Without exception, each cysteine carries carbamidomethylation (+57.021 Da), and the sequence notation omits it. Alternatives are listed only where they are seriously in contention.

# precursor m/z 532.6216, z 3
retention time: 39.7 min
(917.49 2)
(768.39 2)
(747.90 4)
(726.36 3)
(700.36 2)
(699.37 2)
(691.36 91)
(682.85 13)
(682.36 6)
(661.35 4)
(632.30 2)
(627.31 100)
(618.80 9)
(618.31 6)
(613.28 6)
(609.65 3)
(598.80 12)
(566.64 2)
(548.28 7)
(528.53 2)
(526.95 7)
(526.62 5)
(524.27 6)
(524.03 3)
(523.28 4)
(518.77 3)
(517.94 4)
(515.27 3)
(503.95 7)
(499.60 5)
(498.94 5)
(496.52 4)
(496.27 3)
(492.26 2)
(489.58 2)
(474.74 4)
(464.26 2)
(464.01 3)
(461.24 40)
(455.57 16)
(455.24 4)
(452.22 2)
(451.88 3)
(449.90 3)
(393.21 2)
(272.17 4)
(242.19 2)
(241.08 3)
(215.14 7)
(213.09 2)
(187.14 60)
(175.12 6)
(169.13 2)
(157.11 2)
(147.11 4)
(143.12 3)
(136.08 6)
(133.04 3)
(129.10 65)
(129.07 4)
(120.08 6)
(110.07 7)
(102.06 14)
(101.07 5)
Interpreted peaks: y1 +R 175.12, y2 +P 272.17, y6^2+ 393.21, y7^2+ +Y 474.74, y8^2+ +F 548.28, y9^2+ +T 598.80, y10^2+ +G 627.31, y11^2+ +K 691.36, y11^3+ 461.24, y12^2+ +L 747.90, y12^3+ 498.94, b2 +TL 215.14, y1-H2O 157.11, y6-NH3 768.39, y10-H2O^2+ 618.31, y10-NH3^2+ 618.80, y11-H2O^2+ 682.36, y11-NH3^2+ 682.85, a2 187.14, precursor-H2O^3+ 526.62, precursor-NH3^3+ 526.95, int(LK) 242.19, immonium H 110.07, immonium F 120.08, immonium Y 136.08
Sequence: TLKGTFYGHYRPR 0.99
Mods: none
Precursor mass error: +3.8 ppm
Bond coverage: 9 of 12

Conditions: The proteins were cleaved with trypsin. Spectra were acquired by HCD fragmentation; the instrument was Orbitrap Exploris 480.